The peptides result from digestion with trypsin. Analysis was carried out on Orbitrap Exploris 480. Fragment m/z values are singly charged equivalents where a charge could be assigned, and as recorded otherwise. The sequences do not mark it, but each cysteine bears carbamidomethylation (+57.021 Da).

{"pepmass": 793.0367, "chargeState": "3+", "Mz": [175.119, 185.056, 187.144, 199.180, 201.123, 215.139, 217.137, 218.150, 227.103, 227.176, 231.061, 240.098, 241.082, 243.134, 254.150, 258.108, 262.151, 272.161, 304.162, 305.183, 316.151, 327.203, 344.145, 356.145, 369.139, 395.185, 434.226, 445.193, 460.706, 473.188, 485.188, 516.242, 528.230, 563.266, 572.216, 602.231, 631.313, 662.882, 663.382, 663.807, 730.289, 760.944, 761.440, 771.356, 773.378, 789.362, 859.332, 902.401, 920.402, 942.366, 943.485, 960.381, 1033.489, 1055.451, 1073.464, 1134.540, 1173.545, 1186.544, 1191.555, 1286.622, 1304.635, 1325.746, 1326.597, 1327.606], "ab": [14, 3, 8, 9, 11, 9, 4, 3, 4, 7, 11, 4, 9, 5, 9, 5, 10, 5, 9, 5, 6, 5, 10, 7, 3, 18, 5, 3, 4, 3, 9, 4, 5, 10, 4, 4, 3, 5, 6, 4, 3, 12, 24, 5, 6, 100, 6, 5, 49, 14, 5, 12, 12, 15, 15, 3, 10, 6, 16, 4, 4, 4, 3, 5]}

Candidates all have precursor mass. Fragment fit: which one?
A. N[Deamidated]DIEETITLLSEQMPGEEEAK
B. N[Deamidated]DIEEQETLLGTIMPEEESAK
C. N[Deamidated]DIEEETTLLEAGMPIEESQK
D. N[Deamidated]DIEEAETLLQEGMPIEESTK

B, sequence N[Deamidated]DIEEQETLLGTIMPEEESAK. b and y ion matches: 5 for A, 21 for B, 4 for C and 4 for D.

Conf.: confident
Interpreted peaks:
ion	m/z
y2 +AK	218.150
y3 +S	305.183
y4 +E	434.226
y5 +E	563.266
y7 +PE	789.362
y7²⁺	395.185
y8 +M	920.402
y8²⁺	460.706
y9 +I	1033.489
y10 +T	1134.540
y11 +G	1191.555
y12 +L	1304.635
b2 +N[Deamidated]D	231.061
b3 +I	344.145
b4 +E	473.188
b5 +E	602.231
b6 +Q	730.289
b7 +E	859.332
b8 +T	960.381
b9 +L	1073.464
b10 +L	1186.544
y2-NH3	201.123
y7-H2O	771.356
y8-H2O	902.401
y11-H2O	1173.545
y12-H2O	1286.622
b8-H2O	942.366
b9-H2O	1055.451
b12-H2O	1326.597
a3	316.151
a4	445.193
int(TL-CO)	187.144
int(LL-CO)	199.180
int(TL)	215.139
int(PE)	227.103
int(LL)	227.176
int(EQ-H2O)	240.098
int(IE)	243.134
int(LGT-H2O)	254.150
int(EQ)	258.108
int(LGT)	272.161
int(PEE)	356.145
int(PEEE)	485.188
int(PEEES)	572.216
b12-H2O 13C	1327.606